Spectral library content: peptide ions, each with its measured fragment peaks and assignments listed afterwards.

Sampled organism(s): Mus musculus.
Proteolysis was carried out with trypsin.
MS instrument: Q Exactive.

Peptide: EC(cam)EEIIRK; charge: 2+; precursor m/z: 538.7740
mz[84.044] = 120 [E-H2O immonium]
mz[84.081] = 37 [K-NH3 immonium]
mz[86.096] = 34 [L/I immonium]
mz[86.290] = 30
mz[91.057] = 69
mz[102.055] = 156 [a1]
mz[129.066] = 338
mz[147.113] = 37 [y1]
mz[149.045] = 154
mz[151.041] = 35
mz[154.454] = 31
mz[167.056] = 365
mz[168.056] = 61
mz[169.053] = 66
mz[181.060] = 40
mz[223.065] = 70
mz[239.095] = 134
mz[241.092] = 40
mz[244.075] = 220
mz[255.044] = 33
mz[259.094] = 70
mz[272.072] = 282 [b2-H2O]
mz[281.054] = 54
mz[282.054] = 58
mz[283.049] = 66
mz[288.205] = 43
mz[290.080] = 70 [b2]
mz[299.062] = 929
mz[300.060] = 564
mz[301.059] = 999
mz[303.216] = 178 [y2]
mz[346.974] = 219
mz[361.025] = 256
mz[401.115] = 101 [b3-H2O]
mz[416.036] = 168
mz[416.294] = 252 [y3]
mz[417.036] = 413
mz[418.031] = 117
mz[474.255] = 47 [y7 2+]
mz[529.379] = 207 [y4]
mz[529.771] = 326 [parent-H2O 2+]
mz[658.427] = 180 [y5]
mz[787.471] = 345 [y6]
Assignment confidence: almost certain